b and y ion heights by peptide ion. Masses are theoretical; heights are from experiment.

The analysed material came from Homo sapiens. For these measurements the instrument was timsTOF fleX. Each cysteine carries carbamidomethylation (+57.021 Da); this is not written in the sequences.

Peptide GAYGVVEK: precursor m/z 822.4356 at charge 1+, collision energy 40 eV
  276.155, 774 (y2)
  349.151, 591 (b4)
  375.224, 914 (y3)
  448.219, 796 (b5)
  474.292, 796 (y4)
  547.287, 1000 (b6)
  676.330, 344 (b7)
  694.377, 602 (y6)

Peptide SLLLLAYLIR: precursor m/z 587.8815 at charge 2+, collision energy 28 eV
  288.203, 450 (y2)
  314.207, 389 (b3)
  401.287, 687 (y3)
  427.292, 710 (b4)
  540.376, 328 (b5)
  564.350, 878 (y4)
  611.413, 275 (b6)
  635.388, 1000 (y5)
  748.472, 603 (y6)
  774.476, 443 (b7)
  861.556, 809 (y7)
  887.560, 351 (b8)
  974.640, 382 (y8)
  1087.724, 313 (y9)

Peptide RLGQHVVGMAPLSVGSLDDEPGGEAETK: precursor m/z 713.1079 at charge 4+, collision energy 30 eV
  296.669, 354 (b5++)
  394.693, 924 (y8++)
  448.240, 257 (y4)
  489.769, 486 (b9++)
  592.331, 139 (b5)
  630.356, 868 (b12++)
  634.304, 528 (y6)
  673.872, 1000 (b13++)
  691.326, 389 (y7)
  751.917, 694 (b15++)
  788.378, 611 (y8)
  790.468, 201 (b7)
  917.421, 396 (y9)
  967.002, 403 (b19++)
  1031.523, 521 (b20++)
  1032.448, 271 (y10)
  1049.567, 500 (b10)
  1147.475, 722 (y11)

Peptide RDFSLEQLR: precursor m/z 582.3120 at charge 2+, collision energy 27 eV
  416.262, 432 (y3)
  545.304, 591 (y4)
  619.320, 795 (b5)
  658.388, 545 (y5)
  745.420, 557 (y6)
  748.362, 545 (b6)
  876.421, 1000 (b7)
  892.489, 489 (y7)
  989.505, 898 (b8)
  1007.516, 477 (y8)

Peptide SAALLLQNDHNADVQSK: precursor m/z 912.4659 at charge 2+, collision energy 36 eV
  456.282, 650 (b5)
  569.366, 530 (b6)
  647.336, 1000 (y6)
  761.379, 220 (y7)
  898.438, 220 (y8)
  926.494, 800 (b9)
  1013.465, 90 (y9)
  1363.660, 130 (b13)

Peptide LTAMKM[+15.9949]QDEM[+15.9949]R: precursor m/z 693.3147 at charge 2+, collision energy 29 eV
  545.312, 926 (b5)
  694.282, 1000 (y5)
  841.318, 444 (y6)
  1171.490, 852 (y9)
  1211.510, 333 (b10)